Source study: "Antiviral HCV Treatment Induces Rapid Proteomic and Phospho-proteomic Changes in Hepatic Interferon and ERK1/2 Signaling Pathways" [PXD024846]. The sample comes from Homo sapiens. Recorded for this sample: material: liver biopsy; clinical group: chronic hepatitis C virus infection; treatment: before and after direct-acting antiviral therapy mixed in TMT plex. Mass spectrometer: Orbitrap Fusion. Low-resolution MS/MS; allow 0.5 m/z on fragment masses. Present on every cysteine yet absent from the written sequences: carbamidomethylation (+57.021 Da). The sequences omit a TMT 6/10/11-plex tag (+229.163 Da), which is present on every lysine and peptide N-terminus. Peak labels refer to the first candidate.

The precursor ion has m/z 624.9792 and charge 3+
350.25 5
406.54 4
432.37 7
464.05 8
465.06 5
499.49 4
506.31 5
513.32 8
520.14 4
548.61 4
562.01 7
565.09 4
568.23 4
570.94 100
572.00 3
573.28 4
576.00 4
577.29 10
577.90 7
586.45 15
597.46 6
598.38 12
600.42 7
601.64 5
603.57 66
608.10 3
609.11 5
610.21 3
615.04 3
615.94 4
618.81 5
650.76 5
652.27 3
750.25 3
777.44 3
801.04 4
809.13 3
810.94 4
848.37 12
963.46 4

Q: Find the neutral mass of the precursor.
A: It comes to 1871.916 Da, via (m/z − 1.00728) × 3.

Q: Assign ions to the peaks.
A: 777.44 is y7; 848.37 is y8; 963.46 is y9; 577.29 is b8++; 350.25 is b4-H3PO4++; 801.04 is b13-H3PO4++

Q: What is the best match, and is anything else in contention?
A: M[Oxidation]RPS[Phospho]LDAGFPTVTR
Confidence: 99%

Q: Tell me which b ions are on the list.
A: b8.

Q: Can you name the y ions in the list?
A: y7, y8 and y9.

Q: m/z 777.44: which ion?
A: m/z 777.44 is y7: the last 7 residues (GFPTVTR), charge 1+.